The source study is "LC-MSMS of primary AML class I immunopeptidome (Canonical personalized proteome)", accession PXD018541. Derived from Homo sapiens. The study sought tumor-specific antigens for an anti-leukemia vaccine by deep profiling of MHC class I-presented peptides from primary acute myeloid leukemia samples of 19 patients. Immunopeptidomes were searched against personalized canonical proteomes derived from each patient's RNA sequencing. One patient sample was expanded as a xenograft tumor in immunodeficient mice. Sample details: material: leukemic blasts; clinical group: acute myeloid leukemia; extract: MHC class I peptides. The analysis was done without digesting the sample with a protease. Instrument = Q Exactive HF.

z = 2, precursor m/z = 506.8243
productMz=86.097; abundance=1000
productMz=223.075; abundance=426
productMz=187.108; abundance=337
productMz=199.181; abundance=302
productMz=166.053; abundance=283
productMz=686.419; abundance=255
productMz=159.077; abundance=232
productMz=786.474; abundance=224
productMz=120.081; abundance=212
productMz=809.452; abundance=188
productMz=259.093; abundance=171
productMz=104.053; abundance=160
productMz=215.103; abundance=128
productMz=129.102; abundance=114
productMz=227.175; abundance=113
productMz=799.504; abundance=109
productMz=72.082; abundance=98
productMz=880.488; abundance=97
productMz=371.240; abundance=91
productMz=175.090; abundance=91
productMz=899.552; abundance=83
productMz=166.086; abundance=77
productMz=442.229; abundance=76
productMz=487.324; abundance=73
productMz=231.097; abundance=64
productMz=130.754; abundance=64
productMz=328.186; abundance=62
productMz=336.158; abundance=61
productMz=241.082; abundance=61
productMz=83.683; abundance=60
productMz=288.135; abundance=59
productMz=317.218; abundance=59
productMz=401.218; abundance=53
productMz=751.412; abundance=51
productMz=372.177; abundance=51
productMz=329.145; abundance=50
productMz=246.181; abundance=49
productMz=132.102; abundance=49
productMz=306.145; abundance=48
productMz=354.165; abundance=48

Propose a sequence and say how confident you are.
LIADLKLNL (highly likely)

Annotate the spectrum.
86.097: immonium L/I, 132.102: y(1), 199.181: a(2), 227.175: b(2), 487.324: y(4), 786.474: y(7), 899.552: y(8)

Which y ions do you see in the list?
y1, y4, y7 and y8.